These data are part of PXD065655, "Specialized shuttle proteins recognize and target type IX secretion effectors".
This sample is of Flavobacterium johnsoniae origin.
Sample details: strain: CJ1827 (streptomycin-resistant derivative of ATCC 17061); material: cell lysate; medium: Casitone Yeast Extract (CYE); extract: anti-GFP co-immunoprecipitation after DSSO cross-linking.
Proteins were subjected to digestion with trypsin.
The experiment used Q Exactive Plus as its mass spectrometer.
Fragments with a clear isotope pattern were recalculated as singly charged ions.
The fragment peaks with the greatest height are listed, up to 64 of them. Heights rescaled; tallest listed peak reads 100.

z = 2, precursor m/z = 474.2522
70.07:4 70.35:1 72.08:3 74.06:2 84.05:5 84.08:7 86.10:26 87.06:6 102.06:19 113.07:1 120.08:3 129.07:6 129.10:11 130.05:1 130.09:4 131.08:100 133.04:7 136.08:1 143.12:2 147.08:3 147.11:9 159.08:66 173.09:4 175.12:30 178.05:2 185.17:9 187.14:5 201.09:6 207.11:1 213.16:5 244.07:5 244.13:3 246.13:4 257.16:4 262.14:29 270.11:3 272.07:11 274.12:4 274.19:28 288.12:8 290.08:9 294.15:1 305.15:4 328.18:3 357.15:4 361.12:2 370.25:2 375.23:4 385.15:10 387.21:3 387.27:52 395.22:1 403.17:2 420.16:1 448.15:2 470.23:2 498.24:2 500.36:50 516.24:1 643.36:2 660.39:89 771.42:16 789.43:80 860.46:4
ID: SAEC[+57.0215]IIVR
Probability correct: 99%
Lower-ranked matches: nothing close
Precursor mass error: -0.8 ppm
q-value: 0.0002
Organism: Flavobacterium johnsoniae
Precursor neutral mass: 946.490 Da
Order taken from the database: none
Ion assignments:
* 175.12 = y1
* 274.19 = y2
* 387.27 = y3
* 500.36 = y4
* 660.39 = y5
* 789.43 = y6
* 395.22 = y6 2+
* 860.46 = y7
* 159.08 = b2
* 288.12 = b3
* 448.15 = b4
* 257.16 = y2-NH3
* 370.25 = y3-NH3
* 643.36 = y5-NH3
* 771.42 = y6-H2O
* 270.11 = b3-H2O
* 131.08 = a2
* 420.16 = a4
* 173.09 = AE-CO internal
* 185.17 = IV-CO internal
* 201.09 = AE internal
* 213.16 = IV internal
* 246.13 = C[+57.0215]I-CO internal
* 272.07 = EC[+57.0215]-H2O internal
* 274.12 = C[+57.0215]I internal
* 290.08 = EC[+57.0215] internal
* 361.12 = AEC[+57.0215] internal
* 385.15 = EC[+57.0215]I-H2O internal
* 387.21 = C[+57.0215]II internal
* 403.17 = EC[+57.0215]I internal
* 72.08 = imm V
* 84.05 = imm E-H2O
* 86.10 = imm L/I
* 102.06 = imm E
* 133.04 = imm C(cam)